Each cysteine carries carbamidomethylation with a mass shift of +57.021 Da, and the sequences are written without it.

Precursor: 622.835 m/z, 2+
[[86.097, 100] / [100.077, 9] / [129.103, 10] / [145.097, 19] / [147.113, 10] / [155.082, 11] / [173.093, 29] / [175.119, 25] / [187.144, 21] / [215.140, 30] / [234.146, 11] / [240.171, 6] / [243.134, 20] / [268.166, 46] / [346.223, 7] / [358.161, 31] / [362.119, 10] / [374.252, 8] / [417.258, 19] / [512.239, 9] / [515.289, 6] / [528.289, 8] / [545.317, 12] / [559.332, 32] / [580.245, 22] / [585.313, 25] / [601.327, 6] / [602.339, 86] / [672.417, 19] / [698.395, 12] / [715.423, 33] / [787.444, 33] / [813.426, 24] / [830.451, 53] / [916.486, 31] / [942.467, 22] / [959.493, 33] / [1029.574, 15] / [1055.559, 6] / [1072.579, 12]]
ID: ATLEDLGQAK(+43.01)R (90%)
PTMs: carbamylation on K10 | Molecular formula: C51H89N17O19 | Matched intensity: 75% | Observed mass: 1243.655 Da
What each peak is: {"y(1)": 175.119, "y(2)": 346.223, "y(3)": 417.258, "y(4)": 545.317, "y(5)": 602.339, "y(6)": 715.423, "y(7)": 830.451, "y(8)": 959.493, "y(9)": 1072.579, "b(2)": 173.093, "y(4)-NH3": 528.289, "y(5)-NH3": 585.313, "y(6)-NH3": 698.395, "y(7)-NH3": 813.426, "y(8)-NH3": 942.467, "y(9)-NH3": 1055.559, "b(2)-H2O": 155.082, "b(3)-H2O": 268.166, "b(5)-H2O": 512.239, "a(2)": 145.097, "internal-TL-CO": 187.144, "internal-TL": 215.140, "internal-LE": 243.134, "internal-LED": 358.161, "Imm-L/I": 86.097}

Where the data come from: The protease here was trypsin. Precursors were fragmented using HCD; instrument: Q Exactive.